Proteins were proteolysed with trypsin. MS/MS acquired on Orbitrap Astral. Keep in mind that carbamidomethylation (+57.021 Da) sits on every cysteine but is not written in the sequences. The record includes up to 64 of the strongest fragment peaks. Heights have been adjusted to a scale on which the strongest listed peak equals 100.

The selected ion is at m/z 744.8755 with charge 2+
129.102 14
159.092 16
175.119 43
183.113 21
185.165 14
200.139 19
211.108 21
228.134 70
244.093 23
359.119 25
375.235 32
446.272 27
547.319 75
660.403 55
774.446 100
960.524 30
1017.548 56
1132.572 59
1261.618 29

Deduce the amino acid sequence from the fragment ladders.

Neutral mass 1487.736 Da (precursor m/z 744.8755, 2+).

y ions, from the C-terminus, starting at water plus a proton (19.018):
y1 175.119: +156.101 = R
y3 375.235: +200.116 = possibly L/I + S, or T + V
y4 446.272: +71.037 = A
y5 547.319: +101.047 = T
y6 660.403: +113.084 = L/I
y7 774.446: +114.043 = N
y8 960.524: +186.078 = W
y9 1017.548: +57.024 = G
y10 1132.572: +115.024 = D
y11 1261.618: +129.046 = E
How far from the last y ion to MH+? 227.13 = possibly A + R, or L/I + N, or Q + V

Combined: {227.13}EDGWNLTA{200.116}R. These steps give only the mass of each gap. L stands for leucine or isoleucine, which have the same mass.

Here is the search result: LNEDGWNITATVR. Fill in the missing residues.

227.13: LN, 227.127 by calculation
200.116: TV, 200.116 by calculation
Calculated mass 1487.737 Da; observed 1487.736 Da.

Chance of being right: 99%
Fragment matches: y1 (175.119), y3 (375.235), y4 (446.272), y5 (547.319), y6 (660.403), y7 (774.446), y8 (960.524), y9 (1017.548), y10 (1132.572), y11 (1261.618), b2 (228.134), b2-NH3 (211.108), a2 (200.139), int(NE) (244.093), int(NED) (359.119), imm. W (159.092)